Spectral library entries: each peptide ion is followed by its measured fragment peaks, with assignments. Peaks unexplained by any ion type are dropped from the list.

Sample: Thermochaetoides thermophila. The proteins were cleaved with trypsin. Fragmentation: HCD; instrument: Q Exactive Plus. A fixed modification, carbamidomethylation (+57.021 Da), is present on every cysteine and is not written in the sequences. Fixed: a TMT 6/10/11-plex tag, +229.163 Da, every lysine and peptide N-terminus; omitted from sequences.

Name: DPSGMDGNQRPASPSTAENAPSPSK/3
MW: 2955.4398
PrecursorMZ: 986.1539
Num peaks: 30
230.170 49 intact tag
345.197 100 b1
376.276 19 y1
529.282 4 b3
560.361 49 y3
586.304 5 b4
644.303 12 b10²⁺
647.394 10 y4
744.447 66 y5
815.487 14 y6
832.372 39 b6
929.529 11 y7
949.950 5 b17²⁺
980.152 15 precursor-H2O³⁺
980.481 32 precursor-NH3³⁺
1003.436 5 b8
1014.468 14 b18²⁺
1063.049 46 y19²⁺
1071.488 21 b19²⁺
1098.503 5 b20-NH3²⁺
1107.009 19 b20²⁺
1120.562 6 y20²⁺
1199.055 5 b22²⁺
1199.560 9 b22²⁺ iso1
1214.594 4 y22²⁺
1215.098 7 y22²⁺ iso1
1270.578 5 b10-NH3
1297.629 9 y24-H2O²⁺
1306.633 51 y24²⁺
1414.741 6 y12
Chance of being right: 0.99

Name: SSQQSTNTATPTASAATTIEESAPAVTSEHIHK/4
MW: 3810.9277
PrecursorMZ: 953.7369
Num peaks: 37
141.102 14 int AP-CO
169.097 20 int AP
171.113 11 int AV
216.097 10 int SQ
230.170 37 intact tag
240.134 14 int APA
252.134 23 int ATP-H2O
270.145 16 int ATP
357.177 12 int PTAS
376.276 39 y1
513.335 49 y2
626.419 16 y3
660.353 21 b4
674.384 60 y10²⁺
709.903 15 y11²⁺
710.402 17 y11²⁺ iso1
747.383 23 b5
753.416 18 y12²⁺
763.482 23 y4
817.938 17 y13²⁺
848.434 30 b6
873.459 11 y14-H2O²⁺
882.463 26 y14²⁺
882.962 33 y14²⁺ iso1
939.002 15 y15²⁺
962.479 25 b7
979.549 17 y6
1045.510 9 b8-H2O
1063.520 21 b8
1075.574 13 y18²⁺
1080.603 33 y7
1116.542 10 b9-H2O
1134.559 42 b9
1217.591 14 b10-H2O
1235.605 100 b10
1347.760 57 y10
1505.827 12 y12
Chance of being right: 0.99

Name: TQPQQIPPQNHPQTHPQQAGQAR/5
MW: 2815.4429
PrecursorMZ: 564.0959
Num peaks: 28
101.071 8 imm(Q)
110.071 28 imm(H)
175.119 8 y1
226.119 37 int QP
230.171 12 intact tag
331.217 14 b1
340.162 7 int PQN
354.176 9 int QPQ
428.225 25 y8²⁺
431.281 9 a2
459.276 100 b2
477.222 5 int PQNH
502.274 8 y5
574.272 11 int PPQNH
598.964 18 y16³⁺
630.333 19 y6
631.315 36 y17³⁺
659.835 17 y12²⁺
684.389 17 b4
758.392 10 y7
784.452 5 a5
785.384 7 y14²⁺
795.420 6 b5-NH3
812.449 27 b5
855.444 58 y8
897.939 13 y16²⁺
946.469 12 y17²⁺
1318.663 10 y12
Chance of being right: 0.99

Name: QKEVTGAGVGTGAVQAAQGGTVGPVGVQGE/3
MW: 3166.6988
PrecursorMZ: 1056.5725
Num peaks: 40
148.060 10 y1
155.081 11 int GP
157.097 11 int GV
169.133 11 int PV-CO
197.128 12 int PV
228.134 13 int VQ
230.171 22 intact tag
254.150 21 int VGP
285.155 13 int GVQ
311.171 9 int GPVG
315.130 39 y3-H2O
316.114 10 y3-NH3
333.140 17 y3
472.302 8 b4²⁺
489.230 9 y5
538.299 9 int PVGVQG
586.856 11 b7²⁺
615.366 22 b8²⁺
664.901 34 b9²⁺
685.352 15 y7
693.409 18 b10²⁺
742.375 32 y8
743.935 13 b11²⁺
772.446 33 b12²⁺
807.965 100 b13²⁺
844.526 12 b3
857.499 57 b14²⁺
912.525 9 b15-H2O²⁺
921.529 53 b15²⁺
922.030 66 b15²⁺ iso1
943.597 13 b4
948.533 8 b16-NH3²⁺
957.048 43 b16²⁺
992.565 42 b17²⁺
1044.645 15 b5
1155.634 15 b21-NH3²⁺
1172.701 16 b7
1229.725 15 b8
1328.795 25 b9
1614.923 9 b13
Chance of being right: 0.99